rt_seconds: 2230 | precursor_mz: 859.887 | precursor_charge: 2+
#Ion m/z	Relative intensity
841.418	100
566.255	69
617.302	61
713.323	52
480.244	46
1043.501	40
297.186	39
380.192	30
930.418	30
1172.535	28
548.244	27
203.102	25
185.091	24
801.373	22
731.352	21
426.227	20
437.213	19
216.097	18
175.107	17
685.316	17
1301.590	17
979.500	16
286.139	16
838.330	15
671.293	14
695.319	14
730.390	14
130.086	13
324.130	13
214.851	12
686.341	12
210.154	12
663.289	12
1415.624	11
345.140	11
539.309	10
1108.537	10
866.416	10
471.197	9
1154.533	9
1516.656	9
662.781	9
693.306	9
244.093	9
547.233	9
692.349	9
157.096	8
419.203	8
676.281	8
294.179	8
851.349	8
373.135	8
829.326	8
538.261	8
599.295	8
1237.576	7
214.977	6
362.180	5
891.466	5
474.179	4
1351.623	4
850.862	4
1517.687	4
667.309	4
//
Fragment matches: {"210.154": "y2", "297.186": "y3", "426.227": "y4", "539.309": "y5", "686.341": "y6", "801.373": "y7", "930.418": "y8", "1043.501": "y9", "1172.535": "y10", "1301.590": "y11", "1415.624": "y12", "1516.656": "y13", "203.102": "b2", "547.233": "b5", "676.281": "b6", "866.416": "y8-CH4SO", "979.500": "y9-CH4SO", "1108.537": "y10-CH4SO", "1154.533": "y10-H2O", "1237.576": "y11-CH4SO", "1351.623": "y12-CH4SO", "185.091": "b2-H2O", "286.139": "b3-H2O", "175.107": "a2", "345.140": "internal TNE", "373.135": "internal NEE", "474.179": "internal TNEE"}
Matches:
1. TTTNEELEDM(ox)LESGK(+6) (99%)
Modified residues: oxidation on M10 and a heavy SILAC label on K15; Chemical formula: C62[13C]6H113N17O32S; Bond coverage: 12 of 14; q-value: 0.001; Order not fixed by the main ion series: G14-K15

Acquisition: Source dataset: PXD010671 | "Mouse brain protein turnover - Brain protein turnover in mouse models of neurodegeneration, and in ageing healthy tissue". Sample origin: Mus musculus. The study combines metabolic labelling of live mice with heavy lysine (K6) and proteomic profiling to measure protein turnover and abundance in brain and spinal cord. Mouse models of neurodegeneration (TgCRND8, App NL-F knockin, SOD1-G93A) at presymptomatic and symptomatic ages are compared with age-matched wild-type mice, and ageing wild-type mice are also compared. Sample details: medium: heavy lysine (13C6-lysine) diet. Enzyme: trypsin. Setup: Q Exactive, HCD.